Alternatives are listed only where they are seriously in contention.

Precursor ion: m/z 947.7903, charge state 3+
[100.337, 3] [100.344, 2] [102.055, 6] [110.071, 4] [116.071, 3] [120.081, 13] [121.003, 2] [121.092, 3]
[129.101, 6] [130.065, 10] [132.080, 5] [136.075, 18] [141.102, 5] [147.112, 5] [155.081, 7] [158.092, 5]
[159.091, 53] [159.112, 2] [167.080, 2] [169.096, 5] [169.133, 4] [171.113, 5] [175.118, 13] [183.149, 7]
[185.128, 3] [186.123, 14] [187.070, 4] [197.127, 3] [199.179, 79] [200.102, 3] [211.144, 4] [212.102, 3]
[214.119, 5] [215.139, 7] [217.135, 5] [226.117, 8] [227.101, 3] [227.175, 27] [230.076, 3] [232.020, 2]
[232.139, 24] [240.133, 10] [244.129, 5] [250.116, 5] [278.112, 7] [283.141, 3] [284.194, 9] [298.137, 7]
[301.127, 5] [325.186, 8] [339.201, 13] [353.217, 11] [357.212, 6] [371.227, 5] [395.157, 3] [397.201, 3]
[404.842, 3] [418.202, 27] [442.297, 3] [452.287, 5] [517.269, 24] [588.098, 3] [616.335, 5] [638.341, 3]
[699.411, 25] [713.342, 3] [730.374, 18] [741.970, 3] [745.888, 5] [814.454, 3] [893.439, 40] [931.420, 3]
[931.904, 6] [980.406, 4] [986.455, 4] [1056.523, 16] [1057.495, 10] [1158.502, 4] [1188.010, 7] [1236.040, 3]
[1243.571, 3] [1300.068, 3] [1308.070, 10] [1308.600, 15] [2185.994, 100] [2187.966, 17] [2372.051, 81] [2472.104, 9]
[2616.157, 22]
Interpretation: LLGSVGEPINPEAWNWYYNVVGEGR with a sodium ion in place of a proton (+21.982 Da); the site is not settled
How sure: 90%
Other contenders: none
Observed mass: 2840.349 Da
Assignments: y1 = 175.12; y2 = 232.14; y4 = 418.20; y5 = 517.27; y6 = 616.34; y7 = 730.37; y8 = 893.44; y15 2+ = 931.42; y18 = 2185.99; y20 = 2372.05; b2 = 227.18; b3 = 284.19; b4 = 371.23; y1-NH3 = 158.09; y7-NH3 = 713.34; b4-H2O = 353.22; b5-H2O = 452.29; b7-H2O = 638.34; a2 = 199.18; internal LG = 171.11; internal PI-CO = 183.15; internal NV-CO = 186.12; internal GE = 187.07; internal PI = 211.14; internal NP = 212.10; internal NV = 214.12; internal GSV-H2O = 226.12; internal EP = 227.10; internal GSV = 244.13; internal YN-CO = 250.12; internal YN = 278.11; internal WN = 301.13; internal PIN = 325.19; internal LGSV = 357.21; immonium E = 102.06; immonium Y = 136.08; immonium W = 159.09

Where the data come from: Enzymatic digestion was performed using trypsin. Acquisition instrument: Q Exactive. Fragment peaks have been charge-reduced to 1+ wherever their charge could be determined.